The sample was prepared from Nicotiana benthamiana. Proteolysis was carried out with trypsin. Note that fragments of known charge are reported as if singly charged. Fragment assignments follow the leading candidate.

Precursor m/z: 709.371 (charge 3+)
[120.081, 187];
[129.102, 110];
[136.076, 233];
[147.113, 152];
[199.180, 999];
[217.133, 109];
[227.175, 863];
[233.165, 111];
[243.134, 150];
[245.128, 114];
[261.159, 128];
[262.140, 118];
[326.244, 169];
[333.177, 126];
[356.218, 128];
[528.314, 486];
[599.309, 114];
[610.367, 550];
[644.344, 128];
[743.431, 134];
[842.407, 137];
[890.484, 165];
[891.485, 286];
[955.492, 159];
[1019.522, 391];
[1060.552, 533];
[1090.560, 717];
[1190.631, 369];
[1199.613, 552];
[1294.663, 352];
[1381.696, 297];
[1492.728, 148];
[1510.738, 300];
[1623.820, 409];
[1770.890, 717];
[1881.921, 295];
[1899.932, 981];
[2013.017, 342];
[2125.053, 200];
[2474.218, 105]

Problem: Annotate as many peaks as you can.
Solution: {"120.081": "imm(F)", "129.102": "y1-H2O", "147.113": "y1", "199.180": "a2", "227.175": "b2", "233.165": "int(FL-CO)", "243.134": "int(LE)", "261.159": "int(FL)", "262.140": "y2", "333.177": "y3", "356.218": "b3", "599.309": "y11^2+", "1060.552": "y10", "1294.663": "y12", "1381.696": "y13", "1492.728": "y14-H2O", "1510.738": "y14", "1623.820": "y15", "1770.890": "y16", "1881.921": "y17-H2O", "1899.932": "y17", "2013.017": "y18"}

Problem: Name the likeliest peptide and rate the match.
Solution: LLEFLESPHPTTDSLLADK [99%]

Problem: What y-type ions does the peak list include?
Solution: y1, y2, y3, y10, y11, y12, y13, y14, y15, y16, y17 and y18.

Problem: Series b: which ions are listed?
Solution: b2 and b3.

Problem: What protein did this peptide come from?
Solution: Protein DEK-like (LOC104220970, A0A1U7VZ52, Nicotiana sylvestris), residues 255 to 273 (shared; other genes: 2).

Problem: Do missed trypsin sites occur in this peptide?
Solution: Zero missed sites.